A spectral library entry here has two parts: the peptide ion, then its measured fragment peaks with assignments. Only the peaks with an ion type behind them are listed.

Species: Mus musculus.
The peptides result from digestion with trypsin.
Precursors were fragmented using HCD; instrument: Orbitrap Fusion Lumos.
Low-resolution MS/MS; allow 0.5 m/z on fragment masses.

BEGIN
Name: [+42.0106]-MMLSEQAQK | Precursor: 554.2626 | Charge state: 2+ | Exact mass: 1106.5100
mz,I,annotation
130.1,0.21,y1-NH3
305.1,0.42,b2
457.2,0.23,y4-NH3
474.2,0.17,y4
690.3,1.00,y6
691.3,0.44,y6 iso1
803.4,0.39,y7
804.4,0.25,y7 iso1
917.6,0.04,y8-NH3
934.6,0.08,y8
END
Match probability: 95%

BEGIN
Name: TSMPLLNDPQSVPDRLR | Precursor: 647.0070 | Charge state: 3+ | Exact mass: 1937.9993
mz,I,annotation
161.1,0.07,a2
189.1,0.12,b2
288.2,0.03,y2
302.2,0.10,b3-H2O
534.4,0.61,y9(2+)
540.9,0.65,y14(3+)
584.6,0.22,y15(3+)
705.6,0.35,y12(2+)
761.9,0.16,y13(2+)
801.6,0.06,y14-H2O(2+)
810.6,1.00,y14(2+)
824.6,0.05,y7-H2O
876.2,0.11,y15(2+)
919.7,0.03,y16(2+)
1067.7,0.03,y9
1068.8,0.02,y9 iso1
END
Match probability: 99%

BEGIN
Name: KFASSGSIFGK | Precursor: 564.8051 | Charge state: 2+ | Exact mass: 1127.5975
mz,I,annotation
129.1,1.00,y1-H2O
204.2,0.12,y2
258.2,0.16,b2-H2O
276.2,0.16,b2
347.3,0.11,b3
351.2,0.18,y3
608.4,0.11,y6
695.4,0.12,y7
782.3,0.18,y8
783.5,0.09,y8 iso1
853.4,0.33,y9
908.6,0.03,b9-NH3
982.4,0.09,b10
1000.5,0.30,y10
END
Match probability: 99%

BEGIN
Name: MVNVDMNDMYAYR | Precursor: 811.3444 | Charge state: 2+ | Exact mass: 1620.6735
mz,I,annotation
158.1,0.18,y1-NH3
175.0,0.35,y1
203.2,1.00,a2
231.2,0.55,b2
345.2,0.60,b3
409.3,0.30,y3
572.3,0.16,y4
802.5,0.25,prec-H2O(2+)
932.4,0.31,y7
933.6,0.23,y7 iso1
1046.5,0.18,y8-NH3
1063.6,0.29,y8
1064.4,0.21,y8 iso1
1178.5,0.85,y9
1179.6,0.59,y9 iso1
1277.7,0.34,y10
1278.8,0.14,y10 iso1
1391.6,0.49,y11
1392.7,0.39,y11 iso1
END
Match probability: 99%

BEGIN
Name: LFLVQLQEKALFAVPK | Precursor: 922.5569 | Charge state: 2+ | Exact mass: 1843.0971
mz,I,annotation
129.2,0.13,y1-H2O
147.2,0.14,y1
226.3,0.13,y2-H2O
233.2,0.07,a2
244.2,1.00,y2
261.2,0.28,b2
343.3,0.08,y3
374.3,0.25,b3
375.2,0.08,b3 iso1
414.4,0.12,y4
445.4,0.08,a4
473.4,0.11,b4
586.0,0.08,b10(2+)
601.4,0.09,b5
686.5,0.13,a6 or y12(2+)
1243.8,0.10,y11
1371.9,0.07,y12
1601.0,0.13,b14
1602.1,0.12,b14 iso1
END
Match probability: 99%